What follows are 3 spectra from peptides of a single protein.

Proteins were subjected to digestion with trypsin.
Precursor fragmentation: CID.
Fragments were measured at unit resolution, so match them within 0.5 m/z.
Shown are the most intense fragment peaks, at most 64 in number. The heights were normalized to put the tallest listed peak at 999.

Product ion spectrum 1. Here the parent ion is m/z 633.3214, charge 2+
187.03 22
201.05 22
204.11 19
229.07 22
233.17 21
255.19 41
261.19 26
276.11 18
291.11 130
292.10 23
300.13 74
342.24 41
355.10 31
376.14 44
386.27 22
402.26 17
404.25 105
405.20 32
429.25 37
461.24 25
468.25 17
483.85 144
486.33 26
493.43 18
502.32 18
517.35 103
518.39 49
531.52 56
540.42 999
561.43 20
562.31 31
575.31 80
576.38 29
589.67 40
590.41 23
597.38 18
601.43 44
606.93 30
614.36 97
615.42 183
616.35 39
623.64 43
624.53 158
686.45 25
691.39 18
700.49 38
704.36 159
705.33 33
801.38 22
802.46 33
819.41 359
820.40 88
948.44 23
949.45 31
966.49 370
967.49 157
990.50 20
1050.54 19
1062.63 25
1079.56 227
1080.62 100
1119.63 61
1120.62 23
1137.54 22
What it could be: {"SVLFDENGKEK": 0.99}
Fragment ions: 187.03 [b2]; 276.11 [y2]; 300.13 [b3]; 386.27 [y3-H2O]; 404.25 [y3]; 405.20 [y3 iso1]; 429.25 [b4-H2O]; 461.24 [y4]; 483.85 [y8^2+]; 540.42 [y9^2+]; 562.31 [b5]; 575.31 [y5]; 576.38 [y5 iso1]; 624.53 [prec-H2O^2+]; 686.45 [y6-H2O]; 691.39 [b6]; 704.36 [y6]; 705.33 [y6 iso1]; 801.38 [y7-H2O]; 802.46 [y7-NH3]; 819.41 [y7]; 820.40 [y7 iso1]; 948.44 [y8-H2O]; 949.45 [y8-NH3]; 966.49 [y8]; 967.49 [y8 iso1]; 990.50 [b9]; 1079.56 [y9]; 1080.62 [y9 iso1]; 1119.63 [b10]; 1120.62 [b10 iso1]

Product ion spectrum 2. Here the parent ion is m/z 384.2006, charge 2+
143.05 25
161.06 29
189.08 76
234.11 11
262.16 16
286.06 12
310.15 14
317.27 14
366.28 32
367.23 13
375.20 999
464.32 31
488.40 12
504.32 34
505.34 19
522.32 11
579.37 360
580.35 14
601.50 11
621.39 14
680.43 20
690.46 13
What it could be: {"STDFGLK": 0.99}
Fragment ions: 161.06 [a2]; 189.08 [b2]; 317.27 [y3]; 375.20 [prec-H2O^2+]; 464.32 [y4]; 579.37 [y5]; 580.35 [y5 iso1]; 680.43 [y6]

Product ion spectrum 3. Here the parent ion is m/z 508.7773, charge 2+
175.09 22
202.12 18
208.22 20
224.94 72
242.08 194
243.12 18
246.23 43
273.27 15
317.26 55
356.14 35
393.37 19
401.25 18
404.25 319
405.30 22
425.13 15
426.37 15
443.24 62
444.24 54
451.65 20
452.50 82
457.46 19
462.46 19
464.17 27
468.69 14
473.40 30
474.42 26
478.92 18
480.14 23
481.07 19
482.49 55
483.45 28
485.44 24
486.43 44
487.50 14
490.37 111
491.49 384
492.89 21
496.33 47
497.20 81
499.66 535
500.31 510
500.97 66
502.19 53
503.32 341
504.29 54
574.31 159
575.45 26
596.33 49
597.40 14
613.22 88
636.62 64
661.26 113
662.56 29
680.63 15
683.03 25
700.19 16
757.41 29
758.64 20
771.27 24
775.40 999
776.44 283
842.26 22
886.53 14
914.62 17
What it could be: {"LQNSAVSAAR": 0.99}
Fragment ions: 175.09 [y1]; 242.08 [b2]; 246.23 [y2]; 317.26 [y3]; 356.14 [b3]; 404.25 [y4]; 405.30 [y4 iso1]; 443.24 [b4]; 452.50 [y9^2+]; 496.33 [b5-H2O]; 497.20 [b5-NH3]; 499.66 [prec-H2O^2+]; 503.32 [y5]; 504.29 [y5 iso1]; 574.31 [y6]; 575.45 [y6 iso1]; 596.33 [b6-NH3]; 597.40 [b6-NH3 iso1]; 613.22 [b6]; 661.26 [y7]; 757.41 [y8-H2O]; 771.27 [b8]; 775.40 [y8]; 776.44 [y8 iso1]

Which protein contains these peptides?
Acetyl-CoA carboxylase, carboxyltransferase component (SAMN02745229_02303, A0A1M5ZIK5, Butyrivibrio fibrisolvens).

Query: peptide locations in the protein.
STDFGLK (31-37), SVLFDENGKEK (287-297), LQNSAVSAAR (425-434).

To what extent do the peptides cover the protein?
28 of 473 residues covered (6%).